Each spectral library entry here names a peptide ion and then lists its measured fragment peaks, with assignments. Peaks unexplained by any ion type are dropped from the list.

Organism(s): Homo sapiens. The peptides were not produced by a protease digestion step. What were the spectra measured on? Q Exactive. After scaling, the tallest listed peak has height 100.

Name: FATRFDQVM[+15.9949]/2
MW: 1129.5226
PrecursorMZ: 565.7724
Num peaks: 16
166.053 52 y1
191.117 8 a2
201.124 5 y2-CH4SO
219.113 6 b2
265.122 14 y2
476.263 5 b4
520.249 4 internal TRFD
720.350 3 b6-H2O
738.357 50 b6
838.423 5 a7
866.415 100 b7
912.425 16 y7
919.469 6 y8-CH4SO
937.485 63 a8
965.483 43 b8
983.456 5 y8
Confidence in the match: confident, 99%

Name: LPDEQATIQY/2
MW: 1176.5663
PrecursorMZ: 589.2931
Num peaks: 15
136.076 23 imm Y
182.082 16 y1
183.150 9 a2
211.144 6 b2
292.129 20 y2-H2O
293.113 17 y2-NH3
310.140 8 y2
342.130 9 internal PDE
580.287 10 precursor-H2O++
723.363 8 y6
755.360 23 b7
868.440 12 b8
950.428 9 y8-NH3
967.441 23 y8
1064.485 100 y9
Confidence in the match: confident, 99%